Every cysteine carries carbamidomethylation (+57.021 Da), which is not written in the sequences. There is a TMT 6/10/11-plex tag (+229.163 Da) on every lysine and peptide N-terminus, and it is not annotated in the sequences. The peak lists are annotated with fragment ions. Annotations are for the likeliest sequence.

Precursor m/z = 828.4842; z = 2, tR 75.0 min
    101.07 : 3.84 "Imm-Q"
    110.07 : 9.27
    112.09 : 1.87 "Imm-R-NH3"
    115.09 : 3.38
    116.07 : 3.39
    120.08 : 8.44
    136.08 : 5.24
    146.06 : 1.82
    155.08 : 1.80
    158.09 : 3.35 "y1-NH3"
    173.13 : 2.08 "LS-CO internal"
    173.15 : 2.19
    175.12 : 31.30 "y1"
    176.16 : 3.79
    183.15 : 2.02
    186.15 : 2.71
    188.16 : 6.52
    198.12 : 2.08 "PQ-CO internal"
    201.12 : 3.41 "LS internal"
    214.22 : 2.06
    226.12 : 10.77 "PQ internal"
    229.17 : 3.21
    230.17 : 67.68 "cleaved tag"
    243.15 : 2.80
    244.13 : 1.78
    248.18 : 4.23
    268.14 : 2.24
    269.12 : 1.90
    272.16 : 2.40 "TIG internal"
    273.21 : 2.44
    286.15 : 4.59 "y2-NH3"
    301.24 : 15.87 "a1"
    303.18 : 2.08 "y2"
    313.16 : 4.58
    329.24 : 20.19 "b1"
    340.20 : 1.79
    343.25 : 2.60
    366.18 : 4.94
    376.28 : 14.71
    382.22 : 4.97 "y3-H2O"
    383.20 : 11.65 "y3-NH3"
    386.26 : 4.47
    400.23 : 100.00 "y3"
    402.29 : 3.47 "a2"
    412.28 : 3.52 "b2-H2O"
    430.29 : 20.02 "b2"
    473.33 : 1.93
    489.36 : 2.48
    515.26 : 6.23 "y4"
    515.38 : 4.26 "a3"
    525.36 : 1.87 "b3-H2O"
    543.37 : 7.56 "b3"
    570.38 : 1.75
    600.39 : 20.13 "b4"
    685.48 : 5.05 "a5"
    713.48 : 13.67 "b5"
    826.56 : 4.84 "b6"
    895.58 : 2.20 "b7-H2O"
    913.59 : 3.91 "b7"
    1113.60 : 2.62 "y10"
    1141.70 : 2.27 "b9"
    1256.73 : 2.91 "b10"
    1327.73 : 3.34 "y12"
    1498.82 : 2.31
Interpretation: VTIGLLSLDDPQR
P(correct): 0.99
Mods: only the fixed ones | Monoisotopic mass: 1654.9457 Da | Mass error: +4.9 ppm | Cleavages seen: 11 of 12 | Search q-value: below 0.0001 | Protein's organism: Mus musculus | Measured neutral mass: 1654.954 Da | Order taken from the database: L8-D9

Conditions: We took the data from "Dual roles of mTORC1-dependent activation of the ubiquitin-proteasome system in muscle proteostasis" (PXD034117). The sample material stems from Mus musculus. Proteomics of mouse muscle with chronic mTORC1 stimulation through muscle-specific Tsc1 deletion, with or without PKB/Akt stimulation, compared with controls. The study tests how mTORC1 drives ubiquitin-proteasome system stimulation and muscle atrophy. Gastrocnemius or tibialis anterior lysed in SDC, trypsin digested, TMT 10-plex labeled, high-pH fractionated into 12 fractions; nanoLC (EASY-nLC 1000, C18, 90 min gradient) on Q Exactive HF, HCD. Sample conditions: material: skeletal muscle. Peptides were produced with trypsin as the protease. Instrument used: Q Exactive HF.